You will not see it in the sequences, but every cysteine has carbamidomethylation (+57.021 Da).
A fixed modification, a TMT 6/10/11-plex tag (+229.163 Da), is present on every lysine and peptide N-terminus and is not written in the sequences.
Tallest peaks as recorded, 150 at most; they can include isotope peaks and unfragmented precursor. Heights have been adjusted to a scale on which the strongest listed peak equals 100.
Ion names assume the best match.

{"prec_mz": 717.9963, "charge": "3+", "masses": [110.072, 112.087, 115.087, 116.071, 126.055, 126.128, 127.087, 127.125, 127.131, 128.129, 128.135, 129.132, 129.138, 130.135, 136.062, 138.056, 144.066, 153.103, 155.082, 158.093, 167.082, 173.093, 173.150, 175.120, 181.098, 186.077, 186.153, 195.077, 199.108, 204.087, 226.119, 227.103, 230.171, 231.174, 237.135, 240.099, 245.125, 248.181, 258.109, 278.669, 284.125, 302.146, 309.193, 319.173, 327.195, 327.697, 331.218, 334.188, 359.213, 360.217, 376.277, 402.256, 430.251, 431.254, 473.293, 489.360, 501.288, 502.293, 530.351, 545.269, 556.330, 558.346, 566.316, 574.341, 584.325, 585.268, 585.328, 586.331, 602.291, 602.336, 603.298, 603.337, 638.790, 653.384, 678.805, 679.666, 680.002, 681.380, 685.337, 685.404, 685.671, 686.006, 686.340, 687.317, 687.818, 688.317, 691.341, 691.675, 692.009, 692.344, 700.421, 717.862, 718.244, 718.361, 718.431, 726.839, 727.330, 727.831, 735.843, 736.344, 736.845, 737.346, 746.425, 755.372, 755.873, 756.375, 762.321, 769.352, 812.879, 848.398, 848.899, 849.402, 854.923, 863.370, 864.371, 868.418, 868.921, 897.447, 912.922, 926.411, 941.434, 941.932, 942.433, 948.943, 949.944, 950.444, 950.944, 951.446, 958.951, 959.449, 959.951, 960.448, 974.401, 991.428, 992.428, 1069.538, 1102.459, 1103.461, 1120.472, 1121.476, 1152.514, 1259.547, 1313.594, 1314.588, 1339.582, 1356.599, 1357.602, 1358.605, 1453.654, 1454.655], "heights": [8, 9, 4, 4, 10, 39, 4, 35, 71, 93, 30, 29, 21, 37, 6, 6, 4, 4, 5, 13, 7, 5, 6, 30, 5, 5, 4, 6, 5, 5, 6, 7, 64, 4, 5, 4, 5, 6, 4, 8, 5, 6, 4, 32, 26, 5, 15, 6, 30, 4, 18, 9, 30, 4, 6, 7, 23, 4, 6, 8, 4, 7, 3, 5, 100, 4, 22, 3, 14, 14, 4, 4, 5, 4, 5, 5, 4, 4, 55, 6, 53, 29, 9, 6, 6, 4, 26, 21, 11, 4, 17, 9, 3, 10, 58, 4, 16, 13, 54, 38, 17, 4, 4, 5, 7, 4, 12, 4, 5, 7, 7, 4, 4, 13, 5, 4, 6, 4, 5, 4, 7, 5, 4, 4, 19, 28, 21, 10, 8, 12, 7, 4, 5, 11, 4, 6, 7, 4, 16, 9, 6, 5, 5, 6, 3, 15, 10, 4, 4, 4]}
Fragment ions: 175.120 -> y1, 319.173 -> y3, 545.269 -> y5, 602.291 -> y6, 762.321 -> y7, 863.370 -> y8, 991.428 -> y9, 1120.472 -> y10, 638.790 -> y11^2, 687.317 -> y12^2, 735.843 -> y13^2, 359.213 -> b1, 430.251 -> b2, 501.288 -> b3, 158.093 -> y1-17, 245.125 -> y2-17, 302.146 -> y3-17, 585.268 -> y6-17, 974.401 -> y9-17, 1102.459 -> y10-18, 1259.547 -> y11-17, 1356.599 -> y12-17, 678.805 -> y12-17^2, 1453.654 -> y13-17, 727.330 -> y13-17^2, 812.879 -> y15-98^2, 848.398 -> y16-98^2, 584.325 -> b4-98, 681.380 -> b5-98, 755.372 -> b12-98^2, 868.418 -> b14-98^2, 331.218 -> a1, 402.256 -> a2, 473.293 -> a3, 685.337 -> p-98^3, 127.087 -> internal GP-28, 155.082 -> internal GP, 199.108 -> internal PE-28, 227.103 -> internal PE, 240.099 -> internal EQ-18, 258.109 -> internal EQ, 284.125 -> internal GPE, 112.087 -> Imm-R-17, 230.171 -> intact tag, 126.128 -> reporter, 127.125 -> reporter, 127.131 -> reporter, 128.129 -> reporter, 128.135 -> reporter, 129.132 -> reporter, 129.138 -> reporter, 130.135 -> reporter, 231.174 -> intact tag iso1, 360.217 -> b1 iso1, 431.254 -> b2 iso1, 502.293 -> b3 iso1, 585.328 -> b4-98 iso1, 586.331 -> b4-98 iso2, 603.298 -> y6 iso1, 685.671 -> p-98^3 iso1, 686.006 -> p-98^3 iso2, 686.340 -> p-98^3 iso3, 687.818 -> y12^2 iso1, 688.317 -> y12^2 iso2, 727.831 -> y13-17^2 iso1, 736.344 -> y13^2 iso1, 736.845 -> y13^2 iso2, 737.346 -> y13^2 iso3, 755.873 -> b12-98^2 iso1, 756.375 -> b12-98^2 iso2, 848.899 -> y16-98^2 iso1, 849.402 -> y16-98^2 iso2, 864.371 -> y8 iso1, 868.921 -> b14-98^2 iso1, 992.428 -> y9 iso1, 1103.461 -> y10-18 iso1, 1121.476 -> y10 iso1, 1357.602 -> y12-17 iso1, 1358.605 -> y12-17 iso2, 1454.655 -> y13-17 iso1
Interpretation: EAAT(ph)PPREQTCGPEGSR (99%)
PTMs: phosphorylation on T4; Chemical formula: C81[13C]4H140N26[15N]O34PS; Precursor error: +2.4 ppm; Share of listed intensity explained: 69%; Cleavages seen: 14 of 16; Observed mass: 2150.967 Da; Order taken from the database: P13-E14, G15-S16

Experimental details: Species sampled: Mus musculus. The sample: strain: C57BL/6J; material: pancreatic islets.